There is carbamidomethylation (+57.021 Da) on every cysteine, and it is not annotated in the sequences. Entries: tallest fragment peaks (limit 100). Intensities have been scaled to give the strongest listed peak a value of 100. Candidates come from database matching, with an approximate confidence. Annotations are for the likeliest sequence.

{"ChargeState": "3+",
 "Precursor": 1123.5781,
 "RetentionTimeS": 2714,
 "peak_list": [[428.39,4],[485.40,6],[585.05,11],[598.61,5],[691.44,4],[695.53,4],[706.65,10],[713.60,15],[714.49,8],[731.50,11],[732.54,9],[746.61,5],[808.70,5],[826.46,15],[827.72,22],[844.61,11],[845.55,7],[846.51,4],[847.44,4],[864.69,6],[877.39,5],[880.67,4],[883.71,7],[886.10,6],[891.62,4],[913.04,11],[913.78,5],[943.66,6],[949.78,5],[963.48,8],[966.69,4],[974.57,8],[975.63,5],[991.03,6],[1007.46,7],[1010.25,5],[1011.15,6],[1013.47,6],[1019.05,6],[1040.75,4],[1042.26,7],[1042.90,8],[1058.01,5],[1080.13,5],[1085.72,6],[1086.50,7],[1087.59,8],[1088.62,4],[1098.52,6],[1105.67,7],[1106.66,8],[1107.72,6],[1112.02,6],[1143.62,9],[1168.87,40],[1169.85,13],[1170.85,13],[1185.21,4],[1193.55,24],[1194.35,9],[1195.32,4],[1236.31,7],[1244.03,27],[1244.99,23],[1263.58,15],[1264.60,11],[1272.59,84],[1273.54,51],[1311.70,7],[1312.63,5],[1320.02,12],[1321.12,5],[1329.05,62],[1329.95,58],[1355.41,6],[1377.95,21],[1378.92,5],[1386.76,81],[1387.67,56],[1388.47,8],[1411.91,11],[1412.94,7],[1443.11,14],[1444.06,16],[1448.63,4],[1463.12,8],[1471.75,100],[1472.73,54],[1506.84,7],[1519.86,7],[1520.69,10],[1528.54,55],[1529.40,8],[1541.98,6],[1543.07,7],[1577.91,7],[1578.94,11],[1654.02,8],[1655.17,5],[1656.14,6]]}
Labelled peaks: 428.39 b4; 485.40 b5; 598.61 b6; 706.65 y14 2+; 713.60 b7; 714.49 b7 13C; 731.50 y7; 808.70 b8-H2O; 826.46 b8 or y8-H2O; 827.72 y16 2+; 844.61 y8; 845.55 y8 13C; 877.39 y17 2+; 883.71 b9; 943.66 y9; 966.69 b10-H2O; 1042.26 y20 2+; 1168.87 y11; 1169.85 y11 13C; 1193.55 y23 2+; 1244.03 y24 2+; 1272.59 y25 2+; 1320.02 b26 2+ or y26-H2O 2+; 1329.05 y26 2+; 1355.41 b27 2+; 1411.91 y14; 1412.94 y14 13C; 1443.11 y28 2+; 1654.02 y16; 1655.17 y16 13C
Matches:
  SKVIGIDLGTTNSCVAVLEGGEPKVIANAEGNR	99%
Elemental formula: C142H242N42O50S; Explained intensity: 34%; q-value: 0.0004; From protein: Chaperone protein DnaK (dnaK, P17820); Measured neutral mass: 3367.712 Da

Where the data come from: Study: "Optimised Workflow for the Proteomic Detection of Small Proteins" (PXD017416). Sample source (organism): Bacillus subtilis subsp. subtilis str. 168. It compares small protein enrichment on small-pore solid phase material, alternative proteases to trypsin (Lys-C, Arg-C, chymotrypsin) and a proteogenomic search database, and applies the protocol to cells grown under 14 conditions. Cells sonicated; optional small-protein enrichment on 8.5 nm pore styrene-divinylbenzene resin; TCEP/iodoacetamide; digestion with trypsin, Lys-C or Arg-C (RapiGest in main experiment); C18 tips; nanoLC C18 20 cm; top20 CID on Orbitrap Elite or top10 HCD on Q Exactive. Recorded for this sample: strain: 168 trp+; material: cells (intracellular proteins); extract: Arg-C digest; method: LTQ Orbitrap Elite, CID. The protease here was trypsin. Ions fragmented via CID. Fragment tolerance: 0.5 m/z.